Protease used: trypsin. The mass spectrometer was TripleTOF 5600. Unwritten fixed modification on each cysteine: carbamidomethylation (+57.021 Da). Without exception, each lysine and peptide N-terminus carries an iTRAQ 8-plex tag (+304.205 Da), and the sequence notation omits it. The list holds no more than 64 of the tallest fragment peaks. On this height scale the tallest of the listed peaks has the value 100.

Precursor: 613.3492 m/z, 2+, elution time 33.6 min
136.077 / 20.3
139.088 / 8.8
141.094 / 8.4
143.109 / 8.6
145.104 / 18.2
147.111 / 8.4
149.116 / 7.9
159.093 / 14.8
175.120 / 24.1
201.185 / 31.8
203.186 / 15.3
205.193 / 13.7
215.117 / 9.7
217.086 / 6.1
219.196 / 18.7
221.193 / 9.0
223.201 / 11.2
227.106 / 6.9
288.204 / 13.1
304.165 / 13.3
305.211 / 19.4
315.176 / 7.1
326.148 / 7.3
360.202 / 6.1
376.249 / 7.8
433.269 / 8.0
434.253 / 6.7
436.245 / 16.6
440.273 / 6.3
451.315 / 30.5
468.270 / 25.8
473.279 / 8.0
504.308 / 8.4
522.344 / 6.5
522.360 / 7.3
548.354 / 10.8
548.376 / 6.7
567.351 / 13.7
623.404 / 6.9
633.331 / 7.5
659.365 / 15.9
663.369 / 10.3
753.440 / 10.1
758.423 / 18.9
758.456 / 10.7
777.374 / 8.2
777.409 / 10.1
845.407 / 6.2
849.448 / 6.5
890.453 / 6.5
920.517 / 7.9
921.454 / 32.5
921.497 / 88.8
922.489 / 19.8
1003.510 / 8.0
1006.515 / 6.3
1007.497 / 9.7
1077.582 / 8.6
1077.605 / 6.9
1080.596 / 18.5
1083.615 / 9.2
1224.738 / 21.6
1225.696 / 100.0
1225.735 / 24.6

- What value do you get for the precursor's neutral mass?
  Mass (neutral) 1224.684 Da, computed as (m/z − 1.00728) × 2.

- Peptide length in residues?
  The peptide has 7 residues.

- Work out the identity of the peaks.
  175.120  y1 +R
360.202  y3 +QG
473.279  y4 +L
659.365  y5 +W
758.423  y6 +V
468.270  b1 +Y
567.351  b2 +V
215.117  y2-NH3
440.273  a1
1225.696  prec
136.077  Imm-Y
159.093  Imm-W
305.211  cleaved tag

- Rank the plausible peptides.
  {"YVWLQGR": "99%"}

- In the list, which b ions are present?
  b1 and b2.

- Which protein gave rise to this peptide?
  N-acylglucosamine 2-epimerase (RENBP, A0ABI7VT83), residues 86 to 92.

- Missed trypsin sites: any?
  The peptide contains none.